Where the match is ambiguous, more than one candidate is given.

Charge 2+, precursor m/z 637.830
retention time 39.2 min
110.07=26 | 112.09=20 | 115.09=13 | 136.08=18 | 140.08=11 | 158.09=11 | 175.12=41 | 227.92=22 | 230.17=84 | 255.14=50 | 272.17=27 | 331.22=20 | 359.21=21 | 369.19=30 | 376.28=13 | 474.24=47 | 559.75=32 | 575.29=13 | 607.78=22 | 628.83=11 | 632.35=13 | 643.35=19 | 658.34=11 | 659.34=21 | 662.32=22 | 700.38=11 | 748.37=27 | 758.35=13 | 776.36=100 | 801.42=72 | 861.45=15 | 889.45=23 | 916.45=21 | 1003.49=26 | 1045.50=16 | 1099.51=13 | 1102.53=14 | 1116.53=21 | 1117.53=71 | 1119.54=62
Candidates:
- (tmt)-EDTSNINPR 0.99
Modified residues: a TMT 6/10/11-plex tag on the N-terminus
Calculated mass: 1273.6465 Da
Share of listed intensity explained: 63%
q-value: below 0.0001
Source protein: M-phase phosphoprotein 9 (MPHOSPH9, Q99550)
Taxon: Homo sapiens
Assignments: 112.09 is immonium R-NH3, 158.09 is y1-NH3, 175.12 is y1, 230.17 is cleaved tag, 255.14 is y2-NH3, 272.17 is y2, 331.22 is a1, 359.21 is b1, 369.19 is y3-NH3, 474.24 is b2, 575.29 is b3, 628.83 is p-H2O(2+), 662.32 is b4, 700.38 is y6, 748.37 is a5, 758.35 is b5-H2O, 776.36 is b5, 801.42 is y7, 861.45 is a6, 889.45 is b6, 916.45 is y8, 1003.49 is b7

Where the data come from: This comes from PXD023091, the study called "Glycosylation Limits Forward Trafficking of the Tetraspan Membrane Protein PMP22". Sample source (organism): Homo sapiens. The protease used was trypsin. Method used for fragmentation: HCD.